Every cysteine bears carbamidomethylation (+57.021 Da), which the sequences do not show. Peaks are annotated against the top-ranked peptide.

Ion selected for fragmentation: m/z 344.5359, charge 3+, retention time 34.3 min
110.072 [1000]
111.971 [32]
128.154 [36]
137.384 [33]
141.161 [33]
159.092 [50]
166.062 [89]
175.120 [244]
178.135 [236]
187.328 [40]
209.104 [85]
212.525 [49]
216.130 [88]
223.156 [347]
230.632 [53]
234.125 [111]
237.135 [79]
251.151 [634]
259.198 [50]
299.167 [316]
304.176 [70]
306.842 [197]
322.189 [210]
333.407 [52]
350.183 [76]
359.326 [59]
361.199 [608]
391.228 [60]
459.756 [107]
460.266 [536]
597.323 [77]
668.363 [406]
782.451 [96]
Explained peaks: H immonium = 110.072; b2 = 251.151; y2 = 361.199; y3 = 460.266; y5 = 668.363; a2 = 223.156; y4²⁺ = 299.167; y1 = 175.120; internal HLA = 322.189; y7³⁺ = 306.842; y7²⁺ = 459.756; internal AH = 209.104; internal HV = 237.135; y4 = 597.323; y6²⁺ = 391.228; W immonium = 159.092
ID: LHLAHVWR (confident, 99%)
Modifications: none
Elemental formula: C49H74N16O9
Share of listed intensity explained: 80%
Backbone bonds with an ion: 7 of 7
Taxon: Homo sapiens
Neutral mass: 1030.586 Da
Order taken from the database: none

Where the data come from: The material is from Homo sapiens. Fragmentation was done with HCD.